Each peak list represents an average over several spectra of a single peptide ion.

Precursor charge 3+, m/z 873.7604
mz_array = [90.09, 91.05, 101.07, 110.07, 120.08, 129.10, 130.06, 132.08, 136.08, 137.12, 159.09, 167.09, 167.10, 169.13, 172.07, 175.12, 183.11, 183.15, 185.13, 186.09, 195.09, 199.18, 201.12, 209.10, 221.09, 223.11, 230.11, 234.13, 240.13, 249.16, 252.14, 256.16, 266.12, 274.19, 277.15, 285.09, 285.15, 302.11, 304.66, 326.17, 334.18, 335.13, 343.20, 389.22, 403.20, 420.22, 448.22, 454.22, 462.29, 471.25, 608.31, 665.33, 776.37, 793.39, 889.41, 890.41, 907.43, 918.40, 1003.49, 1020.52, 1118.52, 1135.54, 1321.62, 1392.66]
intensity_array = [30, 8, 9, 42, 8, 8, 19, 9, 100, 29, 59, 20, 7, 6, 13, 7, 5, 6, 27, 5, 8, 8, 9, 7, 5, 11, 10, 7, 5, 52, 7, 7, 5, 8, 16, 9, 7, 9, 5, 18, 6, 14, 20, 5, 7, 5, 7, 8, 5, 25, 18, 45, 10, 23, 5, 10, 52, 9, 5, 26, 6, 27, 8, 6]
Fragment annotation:
y1: 185.13
y2: 256.16
y3: 343.20
y4: 471.25
y5: 608.31
y5++: 304.66
y6: 665.33
y7: 793.39
y8: 907.43
y8++: 454.22
y9: 1020.52
y10: 1135.54
y11: 1321.62
y12: 1392.66
b2: 277.15
b3: 334.18
b4: 448.22
y3-NH3: 326.17
y7-NH3: 776.37
y8-NH3: 890.41
y9-NH3: 1003.49
y10-NH3: 1118.52
a2: 249.16
a4: 420.22
internal-GH-CO: 167.09
internal-GN: 172.07
internal-QG: 186.09
internal-GH: 195.09
internal-YG: 221.09
internal-TQ: 230.11
internal-DK(+8): 252.14
internal-HQ: 266.12
internal-GNL: 285.15
internal-WD: 302.11
internal-YGN: 335.13
imm(Q): 101.07
imm(H): 110.07
imm(Y): 136.08
imm(W): 159.09
Best candidate: LYGNLDK(+8)TQADAWDINQGHQSAR(+10) (0.99)
Chemical formula: C99[13C]12H169N29[15N]6O38 | Theoretical neutral mass: 2618.2592 Da | Matched intensity: 76% | Source protein: Ferrienterobactin receptor (fepA, P05825) | Order not fixed by the main ion series: L1-Y2, L5-D11

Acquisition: Sampled organism(s): Escherichia coli. These are HCD spectra.